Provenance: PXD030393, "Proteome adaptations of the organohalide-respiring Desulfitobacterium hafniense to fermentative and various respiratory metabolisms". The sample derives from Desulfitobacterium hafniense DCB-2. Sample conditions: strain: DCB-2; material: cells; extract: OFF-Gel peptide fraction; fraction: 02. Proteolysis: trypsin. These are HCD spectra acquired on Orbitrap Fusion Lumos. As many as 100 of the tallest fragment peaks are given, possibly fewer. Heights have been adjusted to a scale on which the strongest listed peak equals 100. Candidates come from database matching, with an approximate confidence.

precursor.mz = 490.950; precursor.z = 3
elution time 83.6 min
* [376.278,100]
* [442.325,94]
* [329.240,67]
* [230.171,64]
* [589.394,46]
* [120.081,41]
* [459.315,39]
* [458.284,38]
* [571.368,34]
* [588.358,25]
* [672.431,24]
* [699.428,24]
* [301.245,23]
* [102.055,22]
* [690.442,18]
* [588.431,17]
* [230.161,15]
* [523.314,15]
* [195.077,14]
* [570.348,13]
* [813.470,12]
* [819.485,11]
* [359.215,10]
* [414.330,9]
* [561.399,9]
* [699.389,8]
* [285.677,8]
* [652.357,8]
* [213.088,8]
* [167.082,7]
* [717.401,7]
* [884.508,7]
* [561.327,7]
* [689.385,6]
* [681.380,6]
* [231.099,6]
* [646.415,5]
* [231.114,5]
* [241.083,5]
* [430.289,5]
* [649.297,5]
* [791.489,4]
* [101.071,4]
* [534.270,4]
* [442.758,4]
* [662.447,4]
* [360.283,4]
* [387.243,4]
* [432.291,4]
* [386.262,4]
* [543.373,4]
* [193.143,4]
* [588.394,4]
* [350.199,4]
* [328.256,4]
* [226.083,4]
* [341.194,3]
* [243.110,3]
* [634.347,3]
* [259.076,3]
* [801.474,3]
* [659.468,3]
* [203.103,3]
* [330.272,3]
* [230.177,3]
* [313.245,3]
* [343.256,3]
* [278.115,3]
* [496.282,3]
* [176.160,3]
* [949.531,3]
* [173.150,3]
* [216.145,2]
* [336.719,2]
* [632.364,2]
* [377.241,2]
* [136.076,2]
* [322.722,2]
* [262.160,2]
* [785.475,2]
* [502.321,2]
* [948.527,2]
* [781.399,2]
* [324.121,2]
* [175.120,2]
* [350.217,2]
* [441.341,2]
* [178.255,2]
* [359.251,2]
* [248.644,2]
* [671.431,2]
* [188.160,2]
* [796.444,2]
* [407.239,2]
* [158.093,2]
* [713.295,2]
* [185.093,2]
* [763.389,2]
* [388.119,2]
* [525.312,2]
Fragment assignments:
- 102.055: immonium E
- 120.081: immonium F
- 203.103: int TE-CO
- 213.088: int TE-H2O
- 230.161: y2-CH4SO(2+)
- 230.171: whole tag
- 231.099: int TE
- 262.160: y2(2+)
- 301.245: a1
- 329.240: b1
- 359.251: y1-NH3
- 376.278: y1
- 414.330: a2
- 442.325: b2
- 459.315: y2-CH4SO
- 523.314: y2
- 561.399: a3
- 588.358: y3-CH4SO
- 589.394: b3
- 634.347: y3-H2O
- 652.357: y3
- 662.447: a4
- 672.431: b4-H2O
- 690.442: b4
- 717.401: y4-CH4SO
- 763.389: y4-H2O
- 781.399: y4
- 791.489: a5
- 801.474: b5-H2O
- 819.485: b5
- 948.527: b6
- 949.531: b6 isotope
Call: (+229.16)-VIFTEEM(+15.99)K(+229.16) (prob. 99%)
Molecular formula: C61[13C]8H113N11[15N]2O19S | Monoisotopic mass: 1469.8205 Da | Matched intensity: 65% | Protein: CoA-substrate-specific enzyme activase (Dhaf_2933, B8FYN3) | Residues: 1002-1009 | Observed mass: 1469.828 Da | Residues whose order the peaks leave open: none